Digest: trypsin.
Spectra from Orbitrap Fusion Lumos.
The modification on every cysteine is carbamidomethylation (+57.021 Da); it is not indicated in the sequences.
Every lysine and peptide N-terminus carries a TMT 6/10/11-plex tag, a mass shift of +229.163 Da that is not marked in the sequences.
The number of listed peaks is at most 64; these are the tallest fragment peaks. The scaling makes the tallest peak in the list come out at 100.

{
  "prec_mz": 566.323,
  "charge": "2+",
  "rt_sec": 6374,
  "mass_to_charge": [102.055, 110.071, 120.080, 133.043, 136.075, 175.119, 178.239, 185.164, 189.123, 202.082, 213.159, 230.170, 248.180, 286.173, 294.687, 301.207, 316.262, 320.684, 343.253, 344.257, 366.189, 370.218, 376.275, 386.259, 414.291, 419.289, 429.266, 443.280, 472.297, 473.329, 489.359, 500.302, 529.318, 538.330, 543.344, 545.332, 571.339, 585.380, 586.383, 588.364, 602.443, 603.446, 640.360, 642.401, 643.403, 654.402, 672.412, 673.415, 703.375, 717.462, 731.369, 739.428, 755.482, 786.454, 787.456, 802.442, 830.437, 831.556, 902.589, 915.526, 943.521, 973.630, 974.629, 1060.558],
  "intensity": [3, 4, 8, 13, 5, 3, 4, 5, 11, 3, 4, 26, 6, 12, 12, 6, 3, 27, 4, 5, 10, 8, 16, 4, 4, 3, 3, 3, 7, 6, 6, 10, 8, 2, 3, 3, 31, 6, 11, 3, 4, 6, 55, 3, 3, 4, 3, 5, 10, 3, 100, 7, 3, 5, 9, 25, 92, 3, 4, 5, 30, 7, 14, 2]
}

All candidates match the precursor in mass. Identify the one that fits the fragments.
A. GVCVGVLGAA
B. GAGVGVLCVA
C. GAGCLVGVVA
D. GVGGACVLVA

The peptide is GVGGACVLVA (D).

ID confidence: almost certain
Annotated peaks: 731.37 b6, 830.44 b7, 571.34 b5, 943.52 b8, 230.17 whole tag, 802.44 a7, 133.04 imm(C(cam)), 189.12 y2, 703.38 a6, 500.30 b4, 915.53 a8, 386.26 b2, 543.34 a5, 443.28 b3